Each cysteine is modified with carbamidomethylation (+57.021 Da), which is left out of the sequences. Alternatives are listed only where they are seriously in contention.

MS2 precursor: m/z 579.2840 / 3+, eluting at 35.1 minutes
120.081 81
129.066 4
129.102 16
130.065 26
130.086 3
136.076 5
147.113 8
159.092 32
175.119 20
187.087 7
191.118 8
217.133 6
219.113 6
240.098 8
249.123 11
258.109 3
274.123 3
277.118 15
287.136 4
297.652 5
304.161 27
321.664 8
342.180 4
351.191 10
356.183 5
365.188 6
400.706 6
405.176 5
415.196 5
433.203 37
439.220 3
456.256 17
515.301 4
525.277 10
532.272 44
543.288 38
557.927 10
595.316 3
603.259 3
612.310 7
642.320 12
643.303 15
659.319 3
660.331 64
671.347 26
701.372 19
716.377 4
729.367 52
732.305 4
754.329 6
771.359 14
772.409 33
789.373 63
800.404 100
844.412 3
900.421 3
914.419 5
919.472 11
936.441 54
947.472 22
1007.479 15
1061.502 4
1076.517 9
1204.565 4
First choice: RVAESWAFEQVEER (very high)
Modifications: none; Monoisotopic mass: 1734.8325 Da; Explained intensity: 82%; Neutral mass: 1734.830 Da; Order not fixed by the main ion series: R1-E4
Peaks accounted for: 175.12 is y1, 304.16 is y2, 433.20 is y3, 532.27 is y4, 660.33 is y5, 789.37 is y6, 936.44 is y7, 1007.48 is y8, 456.26 is b4, 543.29 is b5, 729.37 is b6, 365.19 is b6++, 800.40 is b7, 400.71 is b7++, 947.47 is b8, 1076.52 is b9, 1204.57 is b10, 287.14 is y2-NH3, 415.20 is y3-H2O, 642.32 is y5-H2O, 643.30 is y5-NH3, 321.66 is y5-H2O++, 771.36 is y6-H2O, 120.08 is b2-NH3++, 525.28 is b5-H2O, 356.18 is b6-H2O++, 701.37 is a6, 772.41 is a7, 919.47 is a8, 191.12 is AF-CO internal, 219.11 is AF internal, 240.10 is EQ-H2O internal, 249.12 is FE-CO internal, 258.11 is EQ internal, 277.12 is FE internal, 405.18 is FEQ internal, 159.09 is immonium W

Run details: Experimental condition: run type: standard. Frag. method: HCD. These are synthetic peptides, not a digest.